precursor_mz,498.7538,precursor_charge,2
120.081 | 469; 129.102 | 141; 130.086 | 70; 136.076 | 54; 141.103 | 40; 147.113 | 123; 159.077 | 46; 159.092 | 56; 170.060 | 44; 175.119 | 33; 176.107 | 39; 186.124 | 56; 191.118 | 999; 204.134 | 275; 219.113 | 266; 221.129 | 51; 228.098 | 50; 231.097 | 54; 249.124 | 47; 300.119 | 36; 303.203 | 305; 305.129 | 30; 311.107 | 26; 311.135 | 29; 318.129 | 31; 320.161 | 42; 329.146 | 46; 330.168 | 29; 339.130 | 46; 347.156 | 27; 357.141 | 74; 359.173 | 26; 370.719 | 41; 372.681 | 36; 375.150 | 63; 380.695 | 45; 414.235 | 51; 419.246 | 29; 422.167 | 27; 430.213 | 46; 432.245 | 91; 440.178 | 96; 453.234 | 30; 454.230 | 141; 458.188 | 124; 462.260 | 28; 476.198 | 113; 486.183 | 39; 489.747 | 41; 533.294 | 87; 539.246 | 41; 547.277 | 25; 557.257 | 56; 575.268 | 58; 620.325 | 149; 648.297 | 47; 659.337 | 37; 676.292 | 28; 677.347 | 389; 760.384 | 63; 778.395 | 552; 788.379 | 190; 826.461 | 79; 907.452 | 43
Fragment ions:
- 147.113: y1 +K
- 204.134: y2 +G
- 303.203: y3 +V
- 432.245: y4 +E
- 533.294: y5 +T
- 620.325: y6 +S
- 677.347: y7 +G
- 778.395: y8 +T
- 219.113: b2 +AF
- 320.161: b3 +T
- 129.102: y1-H2O
- 130.086: y1-NH3
- 186.124: y2-H2O
- 414.235: y4-H2O
- 659.337: y7-H2O
- 330.168: y7-H2O²⁺
- 760.384: y8-H2O
- 380.695: y8-H2O²⁺
- 907.452: y9-H2O
- 454.230: y9-H2O²⁺
- 359.173: b4-H2O
- 676.292: b7-H2O
- 191.118: a2
- 489.747: prec-H2O²⁺
- 159.077: int(TG)
- 221.129: int(FT-CO)
- 231.097: int(TE)
- 249.124: int(FT)
- 300.119: int(STE-H2O)
- 318.129: int(STE)
- 347.156: int(TGST)
- 375.150: int(GSTE)
- 120.081: imm F
First choice: AFTGSTEVGK
P(correct): 0.99
Modified residues: none; Elemental formula: C43H69N11O16; Calculated mass: 995.4924 Da; Residues the ladder does not order: A1-F2

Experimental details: The sample originates from Homo sapiens. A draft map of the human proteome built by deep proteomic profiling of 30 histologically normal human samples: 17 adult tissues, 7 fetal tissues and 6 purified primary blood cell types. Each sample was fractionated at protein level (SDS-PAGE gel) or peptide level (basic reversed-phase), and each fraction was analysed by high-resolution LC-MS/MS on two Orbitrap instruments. The sample: clinical group: histologically normal; time: adult; material: monocytes; extract: basic reversed-phase peptide fractionation; method: basic reversed-phase fractionation, LTQ Orbitrap Elite; fraction: 23. Frag. method: HCD.